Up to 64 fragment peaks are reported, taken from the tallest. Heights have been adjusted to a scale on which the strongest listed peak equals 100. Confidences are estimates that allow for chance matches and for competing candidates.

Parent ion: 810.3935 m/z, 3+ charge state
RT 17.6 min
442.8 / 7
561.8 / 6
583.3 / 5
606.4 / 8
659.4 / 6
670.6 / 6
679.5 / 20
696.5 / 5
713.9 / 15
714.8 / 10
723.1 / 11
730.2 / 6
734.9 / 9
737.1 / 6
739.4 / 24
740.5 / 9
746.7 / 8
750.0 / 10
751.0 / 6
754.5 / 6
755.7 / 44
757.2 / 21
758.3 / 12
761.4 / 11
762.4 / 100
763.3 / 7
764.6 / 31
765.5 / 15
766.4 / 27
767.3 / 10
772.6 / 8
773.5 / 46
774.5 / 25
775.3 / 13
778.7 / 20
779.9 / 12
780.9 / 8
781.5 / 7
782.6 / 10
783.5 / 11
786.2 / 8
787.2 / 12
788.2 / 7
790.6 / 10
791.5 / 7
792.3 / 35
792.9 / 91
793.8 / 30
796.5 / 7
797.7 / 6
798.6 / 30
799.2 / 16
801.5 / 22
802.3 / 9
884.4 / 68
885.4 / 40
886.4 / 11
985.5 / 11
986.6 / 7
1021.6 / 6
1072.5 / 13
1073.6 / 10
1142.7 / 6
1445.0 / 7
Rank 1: EPPAAHTAPASQAQSTPGASGPAAEK
Match probability: 90%
Other candidates: none close
Formula: C102H161N31O38 | Mass error: -1.3 ppm | Intensity explained: 33% | Bond coverage: 6 of 25 | Source protein: Uncharacterized protein (CHLRE_12g515600v5, A0A2K3D3T1) | Position in protein: 105-130 | Organism: Chlamydomonas reinhardtii | Neutral mass: 2428.159 Da | Order not shown by the fragments: E1-Q14, S20-K26
Ions assigned:
  442.8 y10++
  606.4 b13-H2O++
  659.4 y7
  679.5 b14++
  713.9 b15-H2O++
  723.1 b15++
  730.2 y8
  734.9 y16-H2O++ or y24+++
  757.2 b8-H2O
  758.3 b8-H2O isotope
  764.6 b16-H2O++
  773.5 b16++
  787.2 y9
  788.2 y9 isotope
  884.4 y10
  885.4 y10 isotope
  985.5 y11
  986.6 y11 isotope
  1072.5 y12
  1073.6 y12 isotope

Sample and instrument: The sample was taken from Chlamydomonas reinhardtii. Sample details: run type: fraction series; material: whole cells; fraction: 50. The protein sample was treated with trypsin for digestion. The experiment used CID for fragmentation. Expect fragment mass errors of up to 0.5 m/z.